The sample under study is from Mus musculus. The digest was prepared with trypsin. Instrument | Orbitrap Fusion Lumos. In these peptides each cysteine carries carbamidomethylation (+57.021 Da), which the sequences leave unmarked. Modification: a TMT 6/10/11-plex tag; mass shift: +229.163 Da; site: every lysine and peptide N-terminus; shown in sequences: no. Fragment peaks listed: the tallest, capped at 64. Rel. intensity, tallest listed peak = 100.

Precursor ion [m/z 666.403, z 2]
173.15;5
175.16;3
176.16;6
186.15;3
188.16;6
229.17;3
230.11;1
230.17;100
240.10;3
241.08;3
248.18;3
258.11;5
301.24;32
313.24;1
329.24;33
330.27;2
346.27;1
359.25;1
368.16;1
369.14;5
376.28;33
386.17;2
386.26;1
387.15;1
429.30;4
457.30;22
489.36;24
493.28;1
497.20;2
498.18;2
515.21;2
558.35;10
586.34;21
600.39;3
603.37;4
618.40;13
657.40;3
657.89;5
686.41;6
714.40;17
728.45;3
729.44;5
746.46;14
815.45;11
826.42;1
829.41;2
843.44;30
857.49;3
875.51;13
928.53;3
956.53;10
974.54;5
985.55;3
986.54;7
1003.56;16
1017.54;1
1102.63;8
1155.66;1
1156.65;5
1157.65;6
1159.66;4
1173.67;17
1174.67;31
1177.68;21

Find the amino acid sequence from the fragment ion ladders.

For precursor m/z 666.403 and charge 2+: neutral mass 1330.791 Da.

Beginning at water plus a proton (19.018), read the y ions from the C-terminus:
y1 376.28: +357.26 = K(+229.16)
y2 489.36: +113.08 = L/I
y3 618.40: +129.04 = E
y4 746.46: +128.06 = Q
y5 875.51: +129.05 = E
y6 1003.56: +128.05 = Q
End of the y ladder to MH+: 328.24 = V with the terminal +229.16

We read the b series from the N-terminus, starting from a proton (1.007):
b1 329.24: +328.23 = V with the terminal +229.16
b2 457.30: +128.06 = Q
b3 586.34: +129.04 = E
b4 714.40: +128.06 = Q
b5 843.44: +129.04 = E
b6 956.53: +113.09 = L/I
Last b ion to MH+ minus water: 357.26 = K(+229.16)

The spectrum matches VQEQELK, whose calculated mass is 1330.786 Da. Caveat: nothing in these steps tells L from I.

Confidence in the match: 99%
Peak identities: 230.11: QE-CO internal | 230.17: whole tag | 240.10: QE-H2O internal | 258.11: QE internal | 301.24: a1 | 329.24: b1 | 359.25: y1-NH3 | 368.16: QEQ-H2O internal | 369.14: EQE-H2O internal | 376.28: y1 | 386.17: QEQ internal | 387.15: EQE internal | 429.30: a2 | 457.30: b2 | 489.36: y2 | 493.28: y6-H2O 2+ | 515.21: QEQE internal | 558.35: a3 | 586.34: b3 | 600.39: y3-H2O | 618.40: y3 | 657.40: precursor-H2O 2+ | 657.89: precursor-NH3 2+ | 686.41: a4 | 714.40: b4 | 728.45: y4-H2O | 729.44: y4-NH3 | 746.46: y4 | 815.45: a5 | 826.42: b5-NH3 | 843.44: b5 | 857.49: y5-H2O | 875.51: y5 | 928.53: a6 | 956.53: b6 | 985.55: y6-H2O | 986.54: y6-NH3 | 1003.56: y6